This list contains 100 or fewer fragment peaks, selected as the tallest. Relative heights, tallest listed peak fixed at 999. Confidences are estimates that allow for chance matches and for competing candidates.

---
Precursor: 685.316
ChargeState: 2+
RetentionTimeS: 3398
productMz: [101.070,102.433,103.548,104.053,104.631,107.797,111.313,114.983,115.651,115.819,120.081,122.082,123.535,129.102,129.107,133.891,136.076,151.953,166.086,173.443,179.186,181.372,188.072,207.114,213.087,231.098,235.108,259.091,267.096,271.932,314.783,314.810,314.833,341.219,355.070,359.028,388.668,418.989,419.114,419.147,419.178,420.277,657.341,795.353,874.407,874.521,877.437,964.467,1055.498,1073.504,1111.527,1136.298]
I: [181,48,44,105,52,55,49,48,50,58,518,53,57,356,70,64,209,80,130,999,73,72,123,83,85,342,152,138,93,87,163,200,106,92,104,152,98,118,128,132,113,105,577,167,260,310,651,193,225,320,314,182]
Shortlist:
1. EEFSPRQAQMF (prob. 0.99)
Molecular formula: C60H88N16O19S; Calculated mass: 1368.6132 Da; Cleavages seen: 6 of 10; Organism: Homo sapiens; Order taken from the database: P5-Q7, A8-Q9
Identified fragments:
  877.437 y7
  120.081 imm(F)
  231.098 a2
  1073.504 b9
  1111.527 y9
  874.407 b7
  1055.498 b9-H2O
  964.467 y8
  101.070 imm(Q)
  259.091 b2
  166.086 y1
  104.053 imm(M)

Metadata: Source organism: Homo sapiens. There was no protease digestion in this experiment. Measured on Orbitrap Fusion.